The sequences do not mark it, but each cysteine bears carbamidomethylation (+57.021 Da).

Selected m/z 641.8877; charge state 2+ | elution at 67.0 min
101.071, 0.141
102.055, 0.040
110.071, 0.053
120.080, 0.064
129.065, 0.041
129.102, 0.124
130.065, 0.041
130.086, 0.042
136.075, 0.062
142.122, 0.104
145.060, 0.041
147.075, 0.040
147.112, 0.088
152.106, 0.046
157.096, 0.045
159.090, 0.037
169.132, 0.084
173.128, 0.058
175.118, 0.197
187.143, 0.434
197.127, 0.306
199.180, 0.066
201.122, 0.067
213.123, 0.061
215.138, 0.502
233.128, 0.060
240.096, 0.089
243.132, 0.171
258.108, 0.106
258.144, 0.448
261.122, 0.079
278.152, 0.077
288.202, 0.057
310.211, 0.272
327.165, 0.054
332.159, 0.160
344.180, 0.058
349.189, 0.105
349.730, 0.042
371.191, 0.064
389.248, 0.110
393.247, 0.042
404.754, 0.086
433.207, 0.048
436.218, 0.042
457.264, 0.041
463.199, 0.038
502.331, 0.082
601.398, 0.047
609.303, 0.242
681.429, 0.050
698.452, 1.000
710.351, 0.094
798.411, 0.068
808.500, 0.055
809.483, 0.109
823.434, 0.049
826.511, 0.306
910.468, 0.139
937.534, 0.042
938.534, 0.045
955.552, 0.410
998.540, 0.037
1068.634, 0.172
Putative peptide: LTIEQPVLTLR
Est. probability: 0.99
Modifications: none
Elemental formula: C58H103N15O17
Theoretical neutral mass: 1281.7656 Da
Intensity explained: 63%
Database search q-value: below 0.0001
Observed mass: 1281.761 Da
Peak annotations:
m/z 101.071: immonium Q
m/z 102.055: immonium E
m/z 175.118: y1
m/z 187.143: a2
m/z 197.127: b2-18
m/z 215.138: b2
m/z 240.096: internal EQ-18
m/z 243.132: internal IE
m/z 258.108: internal EQ
m/z 288.202: y2
m/z 310.211: b3-18
m/z 344.180: internal TIE
m/z 349.730: y6(2+)
m/z 371.191: internal IEQ
m/z 389.248: y3
m/z 404.754: y7-18(2+)
m/z 457.264: b4
m/z 502.331: y4
m/z 601.398: y5
m/z 681.429: y6-17
m/z 698.452: y6
m/z 808.500: y7-18
m/z 809.483: y7-17
m/z 826.511: y7
m/z 937.534: y8-18
m/z 938.534: y8-17
m/z 955.552: y8
m/z 1068.634: y9
Another precursor seems to contribute: SGLISITPYAMK, 2+, precursor 640.85. Ions: b2 145.060, y1 147.112, b3 258.144, y2 278.152, y3 349.189, y5 609.303, y6 710.351, y7 823.434, y8 910.468

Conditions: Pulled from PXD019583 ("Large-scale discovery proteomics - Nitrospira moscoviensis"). The biological source of the sample is Nitrospira moscoviensis. Sample details: run type: fraction series; strain: M-1; genome: NZ_CP011801.1; material: cells; medium: NOB mineral salts medium with nitrite; setting: membrane bioreactor, steady state; extract: soluble protein fraction, high pH reversed-phase fractionated; fraction: high pH fraction 6. Digest: trypsin. Instrument | Q Exactive.